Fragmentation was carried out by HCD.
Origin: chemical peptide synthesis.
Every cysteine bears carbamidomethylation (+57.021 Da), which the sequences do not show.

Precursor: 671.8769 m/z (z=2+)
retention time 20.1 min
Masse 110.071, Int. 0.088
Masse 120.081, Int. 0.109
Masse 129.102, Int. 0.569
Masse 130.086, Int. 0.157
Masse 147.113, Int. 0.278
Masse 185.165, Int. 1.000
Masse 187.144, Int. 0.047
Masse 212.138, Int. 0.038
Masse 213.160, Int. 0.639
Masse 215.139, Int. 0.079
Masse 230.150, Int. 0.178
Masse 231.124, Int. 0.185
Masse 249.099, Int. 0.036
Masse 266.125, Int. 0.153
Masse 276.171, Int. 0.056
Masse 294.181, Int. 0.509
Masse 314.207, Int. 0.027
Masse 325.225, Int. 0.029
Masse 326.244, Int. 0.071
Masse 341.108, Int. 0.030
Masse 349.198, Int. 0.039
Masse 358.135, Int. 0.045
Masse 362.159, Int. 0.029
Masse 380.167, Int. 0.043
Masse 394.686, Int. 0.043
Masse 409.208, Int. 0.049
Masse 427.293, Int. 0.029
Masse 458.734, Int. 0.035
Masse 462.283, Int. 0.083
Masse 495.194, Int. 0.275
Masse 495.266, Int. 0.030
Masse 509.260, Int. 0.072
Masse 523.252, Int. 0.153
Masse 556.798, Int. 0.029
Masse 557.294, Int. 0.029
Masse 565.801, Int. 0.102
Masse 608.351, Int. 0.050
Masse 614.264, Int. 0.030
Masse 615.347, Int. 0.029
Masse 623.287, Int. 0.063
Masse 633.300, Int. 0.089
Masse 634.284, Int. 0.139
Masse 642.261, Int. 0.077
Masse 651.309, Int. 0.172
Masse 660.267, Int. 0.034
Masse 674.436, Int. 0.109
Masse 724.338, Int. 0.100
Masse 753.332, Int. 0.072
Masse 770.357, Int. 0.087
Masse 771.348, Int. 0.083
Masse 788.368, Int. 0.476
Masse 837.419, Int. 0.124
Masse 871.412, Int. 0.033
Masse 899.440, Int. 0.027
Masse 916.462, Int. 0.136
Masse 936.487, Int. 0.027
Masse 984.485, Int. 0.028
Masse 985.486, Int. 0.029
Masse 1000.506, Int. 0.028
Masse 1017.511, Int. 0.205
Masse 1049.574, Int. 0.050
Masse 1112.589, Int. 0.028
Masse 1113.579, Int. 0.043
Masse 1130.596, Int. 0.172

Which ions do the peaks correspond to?
147.11 y1 +K, 294.18 y2 +F, 409.21 y3 +D, 523.25 y4 +N, 651.31 y5 +Q, 788.37 y6 +H, 394.69 y6²⁺, 916.46 y7 +K, 458.73 y7²⁺, 1017.51 y8 +T, 509.26 y8²⁺, 1130.60 y9 +L, 565.80 y9²⁺, 213.16 b2 +LV, 326.24 b3 +L, 427.29 b4 +T, 1049.57 b9, 129.10 y1-H2O, 130.09 y1-NH3, 276.17 y2-H2O, 633.30 y5-H2O, 634.28 y5-NH3, 770.36 y6-H2O, 771.35 y6-NH3, 899.44 y7-NH3, 1112.59 y9-H2O, 556.80 y9-H2O²⁺, 674.44 b6-H2O, 185.17 a2, 187.14 internal LT-CO, 212.14 internal TK-H2O, 215.14 internal LT, 230.15 internal TK, 266.13 internal HQ, 314.21 internal VLT, 358.14 internal QND, 380.17 internal HQN, 495.19 internal HQND, 495.27 internal TKHQ, 110.07 imm. H, 120.08 imm. F, 557.29 y9-H2O²⁺ M+1

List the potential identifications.
LVLTKHQNDFK - 0.99

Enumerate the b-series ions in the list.
b2, b3, b4 and b9.